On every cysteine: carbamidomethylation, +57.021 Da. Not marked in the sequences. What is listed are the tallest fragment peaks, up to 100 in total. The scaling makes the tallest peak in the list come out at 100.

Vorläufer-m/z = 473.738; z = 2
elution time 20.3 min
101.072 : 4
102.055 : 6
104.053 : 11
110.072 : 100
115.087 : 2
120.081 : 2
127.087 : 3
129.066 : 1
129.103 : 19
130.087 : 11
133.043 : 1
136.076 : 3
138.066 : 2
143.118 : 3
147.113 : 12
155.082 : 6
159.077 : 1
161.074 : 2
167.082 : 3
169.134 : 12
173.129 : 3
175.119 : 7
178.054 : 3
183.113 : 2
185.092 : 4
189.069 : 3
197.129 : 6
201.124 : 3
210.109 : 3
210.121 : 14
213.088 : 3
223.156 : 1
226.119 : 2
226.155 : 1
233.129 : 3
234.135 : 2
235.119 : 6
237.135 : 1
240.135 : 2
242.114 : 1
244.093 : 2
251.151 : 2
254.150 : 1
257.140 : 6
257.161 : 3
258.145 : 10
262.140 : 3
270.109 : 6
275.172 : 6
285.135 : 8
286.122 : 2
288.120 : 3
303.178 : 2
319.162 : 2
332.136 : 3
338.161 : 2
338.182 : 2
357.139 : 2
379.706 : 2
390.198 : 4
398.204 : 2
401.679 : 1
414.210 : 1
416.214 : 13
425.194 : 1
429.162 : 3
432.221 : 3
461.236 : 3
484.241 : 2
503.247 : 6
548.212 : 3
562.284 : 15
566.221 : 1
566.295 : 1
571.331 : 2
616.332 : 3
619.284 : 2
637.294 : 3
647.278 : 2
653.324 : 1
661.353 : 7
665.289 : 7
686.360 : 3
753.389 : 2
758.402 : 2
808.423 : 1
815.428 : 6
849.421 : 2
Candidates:
  MGPVTADQK (prob. 0.99)
Modifications: none
Formula: C39H67N11O14S
Calculated mass: 945.4590 Da
Bond coverage: 8 of 8
Protein match: Ras-related protein Rab-1A (BOX15_Mlig021247g1, A0A267FMH2)
Location: 173-181
Organism: Macrostomum lignano
Neutral mass: 945.461 Da
Identified fragments:
m/z 129.103: y1-18
m/z 562.284: y5
m/z 147.113: y1
m/z 104.053: imm(M)
m/z 130.087: y1-17
m/z 258.145: y2-17
m/z 661.353: y6
m/z 815.428: y8
m/z 275.172: y2
m/z 270.109: internal TAD-18
m/z 390.198: y3
m/z 101.072: imm(Q)
m/z 288.120: internal TAD
m/z 257.161: y2-18
m/z 461.236: y4
m/z 189.069: b2
m/z 161.074: a2
m/z 379.706: y7^2
m/z 484.241: internal PVTAD
m/z 286.122: b3
m/z 758.402: y7
m/z 254.150: internal GPV

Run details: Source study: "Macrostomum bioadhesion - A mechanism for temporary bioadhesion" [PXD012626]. Organism: Macrostomum lignano. Experimental condition: strain: DV1; material: tail tissue; extract: deglycosylated. Protease used: trypsin. Instrument = Q Exactive; fragmentation = HCD.